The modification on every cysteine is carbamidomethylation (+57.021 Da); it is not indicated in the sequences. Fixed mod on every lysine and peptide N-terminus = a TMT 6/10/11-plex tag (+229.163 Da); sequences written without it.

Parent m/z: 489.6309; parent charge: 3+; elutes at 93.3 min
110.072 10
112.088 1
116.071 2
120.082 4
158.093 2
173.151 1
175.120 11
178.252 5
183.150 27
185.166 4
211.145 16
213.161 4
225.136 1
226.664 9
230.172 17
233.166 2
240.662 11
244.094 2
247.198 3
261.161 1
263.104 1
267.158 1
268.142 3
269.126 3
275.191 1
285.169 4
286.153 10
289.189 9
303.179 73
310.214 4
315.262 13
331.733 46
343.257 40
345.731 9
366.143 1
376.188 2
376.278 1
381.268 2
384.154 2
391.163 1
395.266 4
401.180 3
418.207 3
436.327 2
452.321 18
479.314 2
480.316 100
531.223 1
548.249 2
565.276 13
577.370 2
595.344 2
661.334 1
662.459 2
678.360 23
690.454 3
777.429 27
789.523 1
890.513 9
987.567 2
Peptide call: LHPLVLFDQR, near certain
Molecular formula: C66[13C]4H112N17[15N]O16
Precursor mass error: +6.8 ppm
Explained intensity: 85%
Backbone bonds with an ion: 9 of 9
Order taken from the database: none
Peak labels: 480.316 (b2); 303.179 (y2); 343.257 (b1); 777.429 (y6); 183.150 (int PL-CO); 678.360 (y5); 452.321 (a2); 230.172 (tag ion); 211.145 (int PL); 315.262 (a1); 565.276 (y4); 175.120 (y1); 240.662 (b2^2); 286.153 (y2-NH3); 110.072 (immonium H); 890.513 (y7); 289.189 (b3^2); 345.731 (b4^2); 310.214 (int PLV); 120.082 (immonium F); 395.266 (b5^2); 185.166 (int LV-CO); 213.161 (int LV); 285.169 (y2-H2O); 401.180 (y3-NH3); 418.207 (y3); 690.454 (b4); 158.093 (y1-NH3); 987.567 (y8); 244.094 (int DQ); 548.249 (y4-NH3); 233.166 (int LF-CO); 662.459 (a4); 376.188 (int LFD); 577.370 (b3); 263.104 (int FD); 789.523 (b5); 391.163 (int FDQ); 112.088 (immonium R-NH3); 261.161 (int LF); 661.334 (y5-NH3)

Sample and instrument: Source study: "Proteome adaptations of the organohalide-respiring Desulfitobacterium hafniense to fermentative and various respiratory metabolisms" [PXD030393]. Source species: Desulfitobacterium hafniense DCB-2. Sample conditions: strain: DCB-2; material: cells; extract: OFF-Gel peptide fraction; fraction: 09. Protein digestion was performed with trypsin. Recorded with HCD fragmentation (instrument: Orbitrap Fusion Lumos).